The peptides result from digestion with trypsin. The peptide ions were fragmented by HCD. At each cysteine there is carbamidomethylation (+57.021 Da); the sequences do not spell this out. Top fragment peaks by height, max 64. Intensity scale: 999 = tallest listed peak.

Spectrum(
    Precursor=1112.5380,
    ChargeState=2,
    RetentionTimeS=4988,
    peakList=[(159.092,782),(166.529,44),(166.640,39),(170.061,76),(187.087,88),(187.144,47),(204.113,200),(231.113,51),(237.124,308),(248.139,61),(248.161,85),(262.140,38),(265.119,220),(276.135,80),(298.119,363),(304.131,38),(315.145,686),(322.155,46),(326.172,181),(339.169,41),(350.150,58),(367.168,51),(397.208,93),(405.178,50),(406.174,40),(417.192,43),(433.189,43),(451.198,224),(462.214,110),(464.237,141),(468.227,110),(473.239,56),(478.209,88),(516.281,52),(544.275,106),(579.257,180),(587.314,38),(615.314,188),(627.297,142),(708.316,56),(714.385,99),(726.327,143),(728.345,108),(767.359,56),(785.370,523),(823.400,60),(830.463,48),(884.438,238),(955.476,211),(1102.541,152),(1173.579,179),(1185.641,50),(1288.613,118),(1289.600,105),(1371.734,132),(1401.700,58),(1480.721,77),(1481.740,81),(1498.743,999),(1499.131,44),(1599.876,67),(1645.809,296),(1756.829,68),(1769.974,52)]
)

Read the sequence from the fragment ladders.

With a charge of 2+, the precursor at m/z 1112.5380 amounts to 2223.061 Da as a neutral molecule.

y-ion ladder, read starting at the C-terminus, from H2O plus a proton (19.018):
y2 248.161: +229.143 = a gap that could be K + T
y4 464.237: +216.076 = a gap that could be D + T, or E + S
y5 627.297: +163.060 = Y
y6 728.345: +101.048 = T
y7 785.370: +57.025 = G
y8 884.438: +99.068 = V
y9 955.476: +71.038 = A
y10 1102.541: +147.065 = F
y11 1173.579: +71.038 = A
y12 1288.613: +115.034 = D
y13 1401.700: +113.087 = L/I
y14 1498.743: +97.043 = P
y15 1645.809: +147.066 = F
Gap from the last y ion to MH+: 578.26 = residues not identified by this step

b series | from N-terminus | start H+ (1.007):
b2 265.119: +264.112 = a gap that could be T + Y
b3 451.198: +186.079 = W
b4 579.257: +128.059 = Q
b5 726.327: +147.070 = F

These steps get as far as <264.112>WQFPLDAFAVGTY<216.076><229.143>, leaving the gaps open. Leu and Ile weigh the same, so both are written L.

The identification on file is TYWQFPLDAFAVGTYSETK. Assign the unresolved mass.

- TY: calculated 264.111, observed 264.112
- SE: calculated 216.075, observed 216.076
- TK: calculated 229.143, observed 229.143
The peptide's calculated mass is 2223.052 Da.

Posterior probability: 0.99
Matched peaks: Imm-W at 159.092, a2 at 237.124, QF-CO internal at 248.139, y2 at 248.161, b2 at 265.119, QF internal at 276.135, WQ internal at 315.145, YW-CO internal at 322.155, PLD internal at 326.172, YW internal at 350.150, PLDA internal at 397.208, DAFA internal at 405.178, b3-H2O at 433.189, b3 at 451.198, WQF internal at 462.214, y4 at 464.237, FPLD internal at 473.239, YWQ internal at 478.209, PLDAF internal at 544.275, b4 at 579.257, PLDAFA internal at 615.314, y5 at 627.297, b5-H2O at 708.316, b5 at 726.327, y6 at 728.345, y7-H2O at 767.359, y7 at 785.370, y15 2+ at 823.400, y8 at 884.438, y9 at 955.476, y10 at 1102.541, y11 at 1173.579, y12 at 1288.613, y13 at 1401.700, y14-H2O at 1480.721, y14 at 1498.743, y15 at 1645.809, y16-NH3 at 1756.829